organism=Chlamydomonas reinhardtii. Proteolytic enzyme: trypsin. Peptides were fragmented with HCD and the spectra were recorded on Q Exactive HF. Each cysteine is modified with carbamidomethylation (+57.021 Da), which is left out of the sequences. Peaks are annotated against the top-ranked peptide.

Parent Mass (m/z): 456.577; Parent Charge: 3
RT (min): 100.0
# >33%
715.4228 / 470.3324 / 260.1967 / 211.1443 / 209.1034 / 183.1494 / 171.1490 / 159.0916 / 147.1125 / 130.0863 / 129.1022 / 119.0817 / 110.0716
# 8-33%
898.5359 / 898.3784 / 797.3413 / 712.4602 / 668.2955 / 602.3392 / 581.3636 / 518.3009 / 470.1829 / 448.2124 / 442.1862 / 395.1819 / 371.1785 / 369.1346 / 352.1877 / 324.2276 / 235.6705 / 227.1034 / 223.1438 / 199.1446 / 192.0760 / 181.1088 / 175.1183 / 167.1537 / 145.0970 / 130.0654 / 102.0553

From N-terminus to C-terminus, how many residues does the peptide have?
Number of residues: 11.

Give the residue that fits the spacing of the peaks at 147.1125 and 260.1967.
The spacing of 113.0842 matches leucine or isoleucine (L/I), whose residue mass is 113.0841.

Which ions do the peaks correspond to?
y1 147.11
y2 260.20
y4 470.33
y4^2 235.67
y6 712.46
y7 898.54
y8^2 518.30
b4 470.18
b7 898.38
y1-H2O 129.10
y1-NH3 130.09
y5-H2O 581.36
a4 442.19
internal-AH-CO 181.11
internal-PI-CO 183.15
internal-AH 209.10
internal-PI 211.14
internal-EP 227.10
internal-PIL 324.23
internal-CAH 369.13
internal-AHW 395.18
imm(E) 102.06
imm(H) 110.07
imm(W) 159.09

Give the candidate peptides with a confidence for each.
TCAHWLEPILK
Conf.: 99%
Close rivals: none

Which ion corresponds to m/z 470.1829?
Assignment for m/z 470.1829: b4, i.e. the first 4 residues (TCAH), charge 1+.

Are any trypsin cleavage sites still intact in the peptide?
There are none.

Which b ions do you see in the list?
b4 and b7.